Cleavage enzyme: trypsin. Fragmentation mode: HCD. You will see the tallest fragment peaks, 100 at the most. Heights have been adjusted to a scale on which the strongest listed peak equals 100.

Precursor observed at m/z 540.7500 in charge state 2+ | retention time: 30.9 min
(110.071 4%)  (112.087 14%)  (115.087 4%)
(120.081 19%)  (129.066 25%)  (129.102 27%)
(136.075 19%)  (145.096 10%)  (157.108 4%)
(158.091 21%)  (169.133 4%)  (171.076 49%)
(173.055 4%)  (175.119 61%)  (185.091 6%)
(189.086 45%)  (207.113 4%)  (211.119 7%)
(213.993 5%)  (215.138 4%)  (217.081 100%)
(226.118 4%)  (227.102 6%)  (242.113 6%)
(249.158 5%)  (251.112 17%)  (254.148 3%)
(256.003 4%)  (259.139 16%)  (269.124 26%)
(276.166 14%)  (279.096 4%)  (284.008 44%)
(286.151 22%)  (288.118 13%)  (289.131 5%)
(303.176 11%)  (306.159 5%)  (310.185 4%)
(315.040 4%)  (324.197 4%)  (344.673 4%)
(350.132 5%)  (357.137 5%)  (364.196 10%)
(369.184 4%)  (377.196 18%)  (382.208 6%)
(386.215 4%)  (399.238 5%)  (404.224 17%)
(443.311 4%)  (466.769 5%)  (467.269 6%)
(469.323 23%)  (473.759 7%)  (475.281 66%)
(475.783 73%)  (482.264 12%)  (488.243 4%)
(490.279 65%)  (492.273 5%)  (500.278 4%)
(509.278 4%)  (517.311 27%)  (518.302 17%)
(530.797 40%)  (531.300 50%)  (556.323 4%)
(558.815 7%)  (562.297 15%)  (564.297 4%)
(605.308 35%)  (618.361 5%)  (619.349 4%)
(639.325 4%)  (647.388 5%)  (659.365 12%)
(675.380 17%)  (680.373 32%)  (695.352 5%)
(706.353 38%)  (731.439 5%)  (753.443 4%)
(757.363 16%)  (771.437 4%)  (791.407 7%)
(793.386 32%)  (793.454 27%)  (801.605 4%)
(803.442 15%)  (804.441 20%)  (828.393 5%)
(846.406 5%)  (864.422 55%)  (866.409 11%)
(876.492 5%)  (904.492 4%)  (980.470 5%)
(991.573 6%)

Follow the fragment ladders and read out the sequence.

The precursor appears at m/z 540.7500 with charge 2+; its neutral mass is 1079.485 Da.

y-ion series, C-terminus onward, starting at 19.018 (water plus a proton):
y1 175.119: +156.101 = R
y2 306.159: +131.040 = M
y3 377.196: +71.037 = A
y4 490.279: +113.083 = L/I
y5 605.308: +115.029 = D
y6 706.353: +101.045 = T
y7 793.386: +87.033 = S
y8 864.422: +71.036 = A
From the final y ion to the full peptide (MH+): 216.07 = possibly D + T, or E + S (order not shown)

The b ions, taken from the N-terminus, build up from a proton (1.007):
b2 217.081: +216.074 = possibly D + T, or E + S (order not shown)
b3 288.118: +71.037 = A

These singly charged ions give only part of the sequence: [216.074]ASTDLAMR. Any L could be I.

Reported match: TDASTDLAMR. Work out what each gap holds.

Gap 216.074 -> TD (216.075)
Peptide mass: 1079.492 Da (calculated).

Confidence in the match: very strong
Peak labels:
217.08,b2
490.28,y4
175.12,y1
864.42,y8
189.09,a2
706.35,y6
605.31,y5
793.39,y7
158.09,y1-NH3
377.20,y3
112.09,Imm-R-NH3
288.12,b3
289.13,y2-NH3
306.16,y2
846.41,y8-H2O
357.14,b4-H2O
344.67,y6-H2O++
157.11,y1-H2O